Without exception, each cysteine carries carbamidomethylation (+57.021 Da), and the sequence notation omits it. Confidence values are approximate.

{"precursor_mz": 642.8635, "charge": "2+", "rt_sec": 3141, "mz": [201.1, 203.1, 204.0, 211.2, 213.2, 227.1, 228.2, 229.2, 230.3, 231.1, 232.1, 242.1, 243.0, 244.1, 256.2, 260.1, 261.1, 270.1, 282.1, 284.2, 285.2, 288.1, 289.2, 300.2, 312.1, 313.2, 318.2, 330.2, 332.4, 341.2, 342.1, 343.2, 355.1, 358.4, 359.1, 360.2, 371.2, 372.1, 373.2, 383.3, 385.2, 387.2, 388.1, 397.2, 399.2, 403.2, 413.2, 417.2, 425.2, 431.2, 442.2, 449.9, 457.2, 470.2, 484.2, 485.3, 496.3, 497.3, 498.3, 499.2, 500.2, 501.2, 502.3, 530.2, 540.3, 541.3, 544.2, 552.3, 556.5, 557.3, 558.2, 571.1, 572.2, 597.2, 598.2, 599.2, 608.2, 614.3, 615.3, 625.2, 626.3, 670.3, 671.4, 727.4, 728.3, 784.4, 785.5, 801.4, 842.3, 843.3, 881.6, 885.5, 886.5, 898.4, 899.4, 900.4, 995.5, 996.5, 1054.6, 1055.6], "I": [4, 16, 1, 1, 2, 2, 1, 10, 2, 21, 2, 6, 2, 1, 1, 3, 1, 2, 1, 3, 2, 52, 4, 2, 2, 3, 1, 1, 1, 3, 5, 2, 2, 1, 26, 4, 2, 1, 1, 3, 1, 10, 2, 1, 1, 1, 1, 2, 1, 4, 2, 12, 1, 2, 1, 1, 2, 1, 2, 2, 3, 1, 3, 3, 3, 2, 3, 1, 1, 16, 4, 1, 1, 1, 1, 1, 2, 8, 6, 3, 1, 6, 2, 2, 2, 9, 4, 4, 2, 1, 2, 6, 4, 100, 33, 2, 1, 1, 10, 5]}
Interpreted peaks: 557.3 -> y5, 670.3 -> y6 +I, 801.4 -> y7 +M, 898.4 -> y8 +P, 449.9 -> y8^2+, 1054.6 -> y10 +GV, 231.1 -> b2 +VM, 288.1 -> b3 +G, 387.2 -> b4 +V, 615.3 -> b6 +PM, 442.2 -> y4-H2O, 540.3 -> y5-NH3, 784.4 -> y7-NH3, 203.1 -> a2, 260.1 -> a3, 359.1 -> a4, 388.1 -> b4 isotope, 558.2 -> y5 isotope, 671.4 -> y6 isotope, 785.5 -> y7-NH3 isotope, 899.4 -> y8 isotope, 1055.6 -> y10 isotope
Best match: VMGVPMIPLATR - near certain, 99%
Monoisotopic mass: 1283.7094 Da
Precursor error: +2.4 ppm
Matched intensity: 67%
Cleavages seen: 6 of 11
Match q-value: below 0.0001
Protein match: Carbamoyl phosphate synthase arginine-specific large chain (carB, P18185)
Residues: 849-860
Protein's organism: Bacillus subtilis
Neutral mass: 1283.712 Da

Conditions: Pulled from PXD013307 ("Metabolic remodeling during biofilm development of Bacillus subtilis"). The biological source of the sample is Bacillus subtilis subsp. subtilis NCIB 3610 = ATCC 6051 = DSM 10. Sample conditions: strain: NCIB 3610; material: pellicle biofilm cells; time: 32 h. Enzyme: trypsin. The fragmentation method was HCD. The fragment scans are low resolution (about ±0.5 m/z).